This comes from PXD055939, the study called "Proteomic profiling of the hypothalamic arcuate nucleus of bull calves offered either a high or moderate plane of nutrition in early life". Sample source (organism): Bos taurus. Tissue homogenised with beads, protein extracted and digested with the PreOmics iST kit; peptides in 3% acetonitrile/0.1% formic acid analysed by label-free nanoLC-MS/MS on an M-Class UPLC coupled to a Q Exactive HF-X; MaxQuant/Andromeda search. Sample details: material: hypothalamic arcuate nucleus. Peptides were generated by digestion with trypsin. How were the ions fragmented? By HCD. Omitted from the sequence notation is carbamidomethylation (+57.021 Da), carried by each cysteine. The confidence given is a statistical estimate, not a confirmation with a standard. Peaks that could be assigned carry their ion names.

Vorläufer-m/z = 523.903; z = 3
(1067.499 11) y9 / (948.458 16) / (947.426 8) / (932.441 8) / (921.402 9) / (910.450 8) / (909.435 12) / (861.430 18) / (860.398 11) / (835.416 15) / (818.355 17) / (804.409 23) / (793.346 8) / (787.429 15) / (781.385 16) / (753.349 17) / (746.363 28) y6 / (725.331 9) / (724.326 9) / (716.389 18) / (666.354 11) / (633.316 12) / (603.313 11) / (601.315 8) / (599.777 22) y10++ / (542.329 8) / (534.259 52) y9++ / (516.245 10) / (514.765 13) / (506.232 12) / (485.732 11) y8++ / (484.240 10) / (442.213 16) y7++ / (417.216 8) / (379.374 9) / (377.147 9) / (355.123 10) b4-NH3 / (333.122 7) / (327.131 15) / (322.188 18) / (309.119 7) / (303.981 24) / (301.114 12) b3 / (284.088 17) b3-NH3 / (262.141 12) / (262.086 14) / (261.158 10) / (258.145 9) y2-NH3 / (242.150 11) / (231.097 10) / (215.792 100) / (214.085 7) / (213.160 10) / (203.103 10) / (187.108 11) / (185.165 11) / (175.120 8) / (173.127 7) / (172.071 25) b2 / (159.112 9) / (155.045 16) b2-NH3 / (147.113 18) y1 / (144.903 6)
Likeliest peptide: GNEAMPSHDLNEQK
Confidence: confident
Molecular formula: C63H100N20O25S
Monoisotopic mass: 1568.6889 Da
Bonds covered: 8 of 13
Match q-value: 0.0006
Precursor neutral mass: 1568.687 Da
Stretches of unproven order: G1-N2, D9-Q13